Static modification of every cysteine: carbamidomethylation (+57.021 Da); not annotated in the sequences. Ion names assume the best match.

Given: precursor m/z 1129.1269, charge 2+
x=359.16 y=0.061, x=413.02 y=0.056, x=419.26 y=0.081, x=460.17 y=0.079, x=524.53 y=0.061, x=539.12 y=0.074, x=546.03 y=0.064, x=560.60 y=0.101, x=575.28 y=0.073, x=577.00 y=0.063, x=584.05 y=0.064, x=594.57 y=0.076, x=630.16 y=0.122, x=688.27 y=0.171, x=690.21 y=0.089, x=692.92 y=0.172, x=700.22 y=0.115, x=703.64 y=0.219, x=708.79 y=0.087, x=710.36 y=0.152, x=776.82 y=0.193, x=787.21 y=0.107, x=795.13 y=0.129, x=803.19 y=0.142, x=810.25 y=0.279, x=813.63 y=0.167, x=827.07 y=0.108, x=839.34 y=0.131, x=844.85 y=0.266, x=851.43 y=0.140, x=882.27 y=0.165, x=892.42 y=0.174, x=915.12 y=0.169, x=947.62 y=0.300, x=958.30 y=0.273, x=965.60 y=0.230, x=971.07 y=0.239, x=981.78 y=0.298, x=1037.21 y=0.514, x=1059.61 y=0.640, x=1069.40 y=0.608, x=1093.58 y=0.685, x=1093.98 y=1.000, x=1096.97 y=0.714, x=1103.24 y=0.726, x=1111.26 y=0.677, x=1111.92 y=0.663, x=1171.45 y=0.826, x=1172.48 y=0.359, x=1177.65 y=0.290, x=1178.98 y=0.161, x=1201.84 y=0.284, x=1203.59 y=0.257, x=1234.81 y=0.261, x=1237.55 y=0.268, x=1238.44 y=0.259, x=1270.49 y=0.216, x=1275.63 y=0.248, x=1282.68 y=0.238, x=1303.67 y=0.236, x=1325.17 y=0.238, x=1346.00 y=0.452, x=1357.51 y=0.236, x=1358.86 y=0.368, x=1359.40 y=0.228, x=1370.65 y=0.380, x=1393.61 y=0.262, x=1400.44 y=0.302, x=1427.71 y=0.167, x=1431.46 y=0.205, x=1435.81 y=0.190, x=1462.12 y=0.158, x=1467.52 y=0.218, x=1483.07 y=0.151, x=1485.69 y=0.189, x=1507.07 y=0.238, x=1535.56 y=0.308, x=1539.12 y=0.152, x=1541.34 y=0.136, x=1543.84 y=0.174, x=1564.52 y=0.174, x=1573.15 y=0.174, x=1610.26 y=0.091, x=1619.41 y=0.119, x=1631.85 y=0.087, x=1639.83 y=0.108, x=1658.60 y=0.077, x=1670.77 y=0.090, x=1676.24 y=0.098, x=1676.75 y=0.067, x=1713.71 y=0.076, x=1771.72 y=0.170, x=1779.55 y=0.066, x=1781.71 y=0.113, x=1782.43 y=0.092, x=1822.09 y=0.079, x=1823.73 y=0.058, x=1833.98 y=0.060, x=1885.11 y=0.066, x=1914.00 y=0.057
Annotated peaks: 810.25 = y7 | 1171.45 = y10 | 1270.49 = y11 | 1357.51 = y12 | 1670.77 = y15 | 787.21 = b7 | 1282.68 = b12-H2O | 359.16 = a3 | 1172.48 = y10 isotope
Interpretation: WLSVTSLLSVLTFSIYNSVK (fairly high)
Modified residues: none
Formula: C107H169N23O30
Monoisotopic mass: 2256.2406 Da
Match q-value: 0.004
From protein: Vacuolar transporter chaperone complex subunit 2 (VTC2, P43585)
Residues: 698-717
Precursor neutral mass: 2256.239 Da
Residues the ladder does not order: W1-T5, S6-L7, L11-F13, S14-K20

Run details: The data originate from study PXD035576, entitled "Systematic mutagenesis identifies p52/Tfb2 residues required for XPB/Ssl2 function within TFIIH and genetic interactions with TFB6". Sample: Saccharomyces cerevisiae. Experimental condition: material: Rad3-protein A immunoprecipitate (TFIIH) from whole-cell extract; medium: CSM minus leucine; extract: IgG pull-down, TEV elution, trypsin digest. The peptides result from digestion with trypsin. The experiment used Orbitrap Eclipse as its mass spectrometer. Fragment masses are of low resolution, good to about 0.5 m/z.